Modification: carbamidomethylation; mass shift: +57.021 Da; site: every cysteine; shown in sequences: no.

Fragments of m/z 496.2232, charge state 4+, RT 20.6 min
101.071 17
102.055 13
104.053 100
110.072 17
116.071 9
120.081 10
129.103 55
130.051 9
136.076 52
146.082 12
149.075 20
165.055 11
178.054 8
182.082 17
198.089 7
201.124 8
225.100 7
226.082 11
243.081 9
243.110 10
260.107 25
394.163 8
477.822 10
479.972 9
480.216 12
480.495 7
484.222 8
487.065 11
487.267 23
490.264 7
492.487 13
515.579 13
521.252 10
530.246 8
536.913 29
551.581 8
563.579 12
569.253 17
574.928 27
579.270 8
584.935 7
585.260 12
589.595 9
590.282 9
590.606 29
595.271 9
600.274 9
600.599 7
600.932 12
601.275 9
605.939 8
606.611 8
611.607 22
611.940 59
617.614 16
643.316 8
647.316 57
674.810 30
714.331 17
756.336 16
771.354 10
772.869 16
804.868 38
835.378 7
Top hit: MQNPYSRHSSM[Oxidation]PRPDY (confident)
Mass error: +3.3 ppm | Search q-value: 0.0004 | Precursor neutral mass: 1980.864 Da | Stretches of unproven order: S6-M11, P12-R13, P14-D15
Peak identities: y1 = 182.082 | y3 = 394.163 | y5 = 647.316 | y11^2 = 674.810 | y12^2 = 756.336 | y13^2 = 804.868 | y13^3 = 536.913 | y14^3 = 574.928 | y15^3 = 617.614 | b2 = 260.107 | b13^3 = 530.246 | b15^3 = 600.932 | y13-CH4SO^2 = 772.869 | b2-NH3 = 243.081 | int HS = 225.100 | int QN = 243.110 | imm(Q) = 101.071 | imm(M) = 104.053 | imm(H) = 110.072 | imm(Y) = 136.076

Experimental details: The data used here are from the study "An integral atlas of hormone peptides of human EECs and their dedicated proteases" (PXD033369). The sample was sourced from Homo sapiens. Experimental condition: genotype: wild type. There was no protease digestion in this experiment. MS used: Orbitrap Exploris 480.